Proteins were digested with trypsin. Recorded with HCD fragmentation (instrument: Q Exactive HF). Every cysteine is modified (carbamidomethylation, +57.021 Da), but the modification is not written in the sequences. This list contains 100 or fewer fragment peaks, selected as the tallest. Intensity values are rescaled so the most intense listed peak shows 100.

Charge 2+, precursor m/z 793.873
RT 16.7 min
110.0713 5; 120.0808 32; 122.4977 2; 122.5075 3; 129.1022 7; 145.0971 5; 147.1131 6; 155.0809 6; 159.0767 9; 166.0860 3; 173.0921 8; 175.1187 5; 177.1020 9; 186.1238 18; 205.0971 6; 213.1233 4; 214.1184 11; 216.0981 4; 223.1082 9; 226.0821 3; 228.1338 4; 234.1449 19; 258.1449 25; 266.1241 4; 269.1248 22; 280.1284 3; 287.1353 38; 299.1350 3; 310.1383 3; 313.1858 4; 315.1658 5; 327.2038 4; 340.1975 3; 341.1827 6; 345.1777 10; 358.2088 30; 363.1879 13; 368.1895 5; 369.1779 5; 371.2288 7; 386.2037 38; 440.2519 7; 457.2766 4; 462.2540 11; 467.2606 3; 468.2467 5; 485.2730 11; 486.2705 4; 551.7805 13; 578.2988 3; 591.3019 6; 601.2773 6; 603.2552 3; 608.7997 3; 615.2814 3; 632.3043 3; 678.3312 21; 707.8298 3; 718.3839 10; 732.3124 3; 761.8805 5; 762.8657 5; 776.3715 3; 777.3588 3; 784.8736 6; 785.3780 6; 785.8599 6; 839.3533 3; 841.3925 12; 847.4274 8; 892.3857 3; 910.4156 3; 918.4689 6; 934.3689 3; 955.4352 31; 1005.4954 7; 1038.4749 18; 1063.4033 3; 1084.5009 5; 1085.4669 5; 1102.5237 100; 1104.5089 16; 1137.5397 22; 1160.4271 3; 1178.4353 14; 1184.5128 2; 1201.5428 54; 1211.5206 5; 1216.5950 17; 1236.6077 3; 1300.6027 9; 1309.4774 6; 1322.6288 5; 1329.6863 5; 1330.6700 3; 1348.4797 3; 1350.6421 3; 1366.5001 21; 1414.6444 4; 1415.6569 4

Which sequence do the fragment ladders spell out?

Neutral mass 1585.731 Da (precursor m/z 793.873, 2+).

Take water plus a proton (19.018) as the start and read the y series from the C-terminus:
y1 147.1131: +128.0953 = K
y2 234.1449: +87.0318 = S
y3 363.1879: +129.0430 = E
y4 462.2540: +99.0661 = V
y5 591.3019: +129.0479 = E
y6 678.3312: +87.0293 = S
y7 841.3925: +163.0613 = Y
y8 955.4352: +114.0427 = N
y10 1201.5428: +246.1076 = possibly M(+15.99) + V
y11 1300.6027: +99.0599 = V
y12 1414.6444: +114.0417 = N
Beyond the last y ion, up to the whole peptide (MH+): 172.09 = possibly A + T

b ladder from the N-terminus, baseline proton = 1.007:
b2 173.0921: +172.0848 = possibly A + T
b3 287.1353: +114.0432 = N
b4 386.2037: +99.0684 = V
b5 485.2730: +99.0693 = V
b6 632.3043: +147.0313 = M(+15.99)

Partial sequence: [172.0848 Da]NVVM[Oxidation]NYSEVESK.

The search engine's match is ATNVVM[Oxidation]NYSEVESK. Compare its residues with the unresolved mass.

Gap 172.0848 -> AT (172.085)
Calculated mass 1585.729 Da; observed 1585.731 Da.

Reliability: 0.99
Assigned peaks:
147.1131 → y1
234.1449 → y2
363.1879 → y3
462.2540 → y4
591.3019 → y5
678.3312 → y6
841.3925 → y7
955.4352 → y8
1201.5428 → y10
601.2773 → y10^2
1300.6027 → y11
1414.6444 → y12
707.8298 → y12^2
173.0921 → b2
287.1353 → b3
386.2037 → b4
485.2730 → b5
632.3043 → b6
129.1022 → y1-H2O
345.1777 → y3-H2O
1038.4749 → y9-CH4SO
1137.5397 → y10-CH4SO
1184.5128 → y10-NH3
1236.6077 → y11-CH4SO
155.0809 → b2-H2O
269.1248 → b3-H2O
368.1895 → b4-H2O
369.1779 → b4-NH3
467.2606 → b5-H2O
468.2467 → b5-NH3
615.2814 → b6-NH3
892.3857 → b8-NH3
145.0971 → a2
358.2088 → a4
457.2766 → a5
784.8736 → precursor-H2O^2
313.1858 → internal NVV
315.1658 → internal TNV
785.3780 → precursor-H2O^2 iso1
1415.6569 → y12 iso1
Probable co-eluting peptide: SAVLNPSAEGGTQTVR/2 at m/z 793.91, with b2 159.0767, y1 175.1187, b3 258.1449, b4 371.2288, y7 718.3839, y8 847.4274, y9 918.4689, y10 1005.4954, y12 1216.5950